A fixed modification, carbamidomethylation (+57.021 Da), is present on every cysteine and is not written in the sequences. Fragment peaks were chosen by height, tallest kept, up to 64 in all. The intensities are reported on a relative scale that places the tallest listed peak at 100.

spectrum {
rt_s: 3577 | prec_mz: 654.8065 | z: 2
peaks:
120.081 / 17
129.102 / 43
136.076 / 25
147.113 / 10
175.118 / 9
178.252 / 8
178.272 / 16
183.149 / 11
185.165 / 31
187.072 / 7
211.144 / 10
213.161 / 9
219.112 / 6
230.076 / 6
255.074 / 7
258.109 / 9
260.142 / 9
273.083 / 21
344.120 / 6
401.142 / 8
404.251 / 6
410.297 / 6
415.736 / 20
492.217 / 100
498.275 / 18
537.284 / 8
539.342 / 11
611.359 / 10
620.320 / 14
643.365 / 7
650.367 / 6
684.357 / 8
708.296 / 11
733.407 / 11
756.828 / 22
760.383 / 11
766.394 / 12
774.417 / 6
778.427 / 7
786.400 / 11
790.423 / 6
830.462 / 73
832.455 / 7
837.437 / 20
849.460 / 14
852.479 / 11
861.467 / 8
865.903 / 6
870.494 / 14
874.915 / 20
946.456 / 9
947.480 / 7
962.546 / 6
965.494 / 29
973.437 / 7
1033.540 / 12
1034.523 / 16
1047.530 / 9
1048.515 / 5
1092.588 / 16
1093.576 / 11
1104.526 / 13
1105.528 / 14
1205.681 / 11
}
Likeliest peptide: (+43.01)-DNAGAATEEFIK (very weak)
Precursor neutral mass: 1307.598 Da
Annotation: y1-H2O+ (129.102), y9+ (965.494), b2+ (273.083), y7+ (837.437), imm F (120.081), y6+ (766.394), y1+ (147.113), b4+ (401.142), y9-H2O+ (947.480), b2-H2O+ (255.074), b3+ (344.120)

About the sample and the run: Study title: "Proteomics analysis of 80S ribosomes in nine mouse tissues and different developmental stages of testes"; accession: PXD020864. The biological material was derived from Mus musculus. 80S monosomes isolated; proteins extracted in urea buffer, trypsin digested, desalted on tC18 Sep-Pak; nanoLC (Easy-nLC 1200, PepMap C18 trap and 25 cm analytical column) coupled to Orbitrap Fusion Lumos. Sample details: material: brain; time: adult; extract: 80S ribosome (monosome) proteins. The digestion used trypsin. Fragmentation by HCD; spectra measured on Orbitrap Fusion Lumos.